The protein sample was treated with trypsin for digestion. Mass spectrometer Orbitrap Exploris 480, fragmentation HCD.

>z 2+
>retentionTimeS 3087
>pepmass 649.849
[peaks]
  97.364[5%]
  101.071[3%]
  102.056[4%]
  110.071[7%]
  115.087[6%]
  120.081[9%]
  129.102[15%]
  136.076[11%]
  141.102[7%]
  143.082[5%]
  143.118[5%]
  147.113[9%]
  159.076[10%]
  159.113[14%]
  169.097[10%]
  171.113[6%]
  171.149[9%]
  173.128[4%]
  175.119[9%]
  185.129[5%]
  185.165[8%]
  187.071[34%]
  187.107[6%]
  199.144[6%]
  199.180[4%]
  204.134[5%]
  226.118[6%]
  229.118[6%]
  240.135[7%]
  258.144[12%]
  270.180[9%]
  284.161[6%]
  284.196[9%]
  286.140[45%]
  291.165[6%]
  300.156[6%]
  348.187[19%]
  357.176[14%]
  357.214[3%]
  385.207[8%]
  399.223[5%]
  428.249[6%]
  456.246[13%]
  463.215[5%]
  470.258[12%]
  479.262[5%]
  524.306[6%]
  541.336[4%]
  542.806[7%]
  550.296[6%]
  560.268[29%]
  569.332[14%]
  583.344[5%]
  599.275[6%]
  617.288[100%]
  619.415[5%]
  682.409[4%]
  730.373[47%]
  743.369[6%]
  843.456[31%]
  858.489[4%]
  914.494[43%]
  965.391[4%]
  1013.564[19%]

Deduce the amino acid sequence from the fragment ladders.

In neutral form, the 2+ precursor at m/z 649.849 has a mass of 1297.683 Da.

y-ion series, C-terminus onward, starting at 19.018 (water plus a proton):
y1 147.113: +128.095 = K
y2 204.134: +57.021 = G
y3 291.165: +87.031 = S
y4 348.187: +57.022 = G
y5 463.215: +115.028 = possibly D
y6 560.268: +97.053 = P
y7 617.288: +57.020 = G
y8 730.373: +113.085 = L/I
y9 843.456: +113.083 = L/I
y10 914.494: +71.038 = A
y11 1013.564: +99.070 = V
MH+ minus the last y ion: 285.13 = tentatively E + R, order unknown

Here is the b series, read from the N-terminus and starting from a proton (1.007):
b ion 187.071: +186.064 = tentatively W, or A + D, or E + G, order unknown
b ion 286.140: +99.069 = V
b ion 385.207: +99.067 = V
b ion 456.246: +71.039 = A
b ion 569.332: +113.086 = L/I
b ion 682.409: +113.077 = L/I

Result: [186.064]VVALLGP[115.028]GSGK, incomplete where a mass is shown. I and L are not distinguished.

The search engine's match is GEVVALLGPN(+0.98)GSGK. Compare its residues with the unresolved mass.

The gap of 186.064 is GE, calculated 186.064.
The gap of 115.028 is N(+0.98), calculated 115.027.
The peptide's calculated mass is 1297.688 Da.

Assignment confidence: 0.99
Fragment ions: immonium E at 102.056; y1-H2O at 129.102; VA-CO internal at 143.118; y1 at 147.113; a2 at 159.076; VA internal at 171.113; VV-CO internal at 171.149; AL internal at 185.129; b2 at 187.071; y2-NH3 at 187.107; VV internal at 199.144; y2 at 204.134; EV internal at 229.118; a3 at 258.144; VVA internal at 270.180; VAL internal at 284.196; b3 at 286.140; y3 at 291.165; y4 at 348.187; y8-NH3²⁺ at 357.176; a4 at 357.214; b4 at 385.207; EVVA internal at 399.223; a5 at 428.249; b5 at 456.246; y5 at 463.215; a6 at 541.336; y6 at 560.268; b6 at 569.332; y7-H2O at 599.275; y7 at 617.288; b7 at 682.409; y8 at 730.373; y9 at 843.456; y10 at 914.494; y11 at 1013.564